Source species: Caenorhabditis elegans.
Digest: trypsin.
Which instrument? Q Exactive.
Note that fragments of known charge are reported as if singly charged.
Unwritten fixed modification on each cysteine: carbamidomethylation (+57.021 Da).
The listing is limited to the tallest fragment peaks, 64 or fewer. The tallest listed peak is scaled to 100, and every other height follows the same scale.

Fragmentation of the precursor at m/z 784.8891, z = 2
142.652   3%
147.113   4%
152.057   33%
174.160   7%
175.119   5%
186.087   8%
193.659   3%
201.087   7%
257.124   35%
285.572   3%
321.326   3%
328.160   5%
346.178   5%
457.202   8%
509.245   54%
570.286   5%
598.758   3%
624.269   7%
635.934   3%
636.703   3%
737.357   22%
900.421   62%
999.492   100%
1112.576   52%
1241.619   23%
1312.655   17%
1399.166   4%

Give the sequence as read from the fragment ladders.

The precursor, m/z 784.8891 with charge state 2+, has neutral mass 1567.764 Da.

From a start of water plus a proton (19.018), the y ions read from the C-terminal end:
y1 175.119: +156.101 = R
y3 346.178: +171.059 = a gap (could be G + N, in either order)
y4 509.245: +163.067 = Y
y5 624.269: +115.024 = D
y6 737.357: +113.088 = L/I
y7 900.421: +163.064 = Y
y8 999.492: +99.071 = V
y9 1112.576: +113.084 = L/I
y10 1241.619: +129.043 = E
y11 1312.655: +71.036 = A
End of the y ladder to MH+: 256.12 = a gap consistent with Q + Q

Reading from the N-terminal end, the b series starts at a proton (1.007):
b? 257.124: +256.117 = a gap consistent with Q + Q
b? 328.160: +71.036 = A
b? 457.202: +129.042 = E
b? 570.286: +113.084 = L/I

What the steps support is [256.117]AELVYLDY[171.059]R; they leave the rest open. Leu and Ile weigh the same, so both are written L.

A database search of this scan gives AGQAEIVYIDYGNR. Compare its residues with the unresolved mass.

- AGQ: calculated 256.117, observed 256.117
- GN: calculated 171.064, observed 171.059
Peptide mass: 1567.763 Da (calculated).

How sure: secure
What each peak is:
175.119: y1
186.087: GQ internal
201.087: AE internal
257.124: b3
328.160: b4
346.178: y3
457.202: b5
509.245: y4
570.286: b6
624.269: y5
737.357: y6
900.421: y7
999.492: y8
1112.576: y9
1241.619: y10
1312.655: y11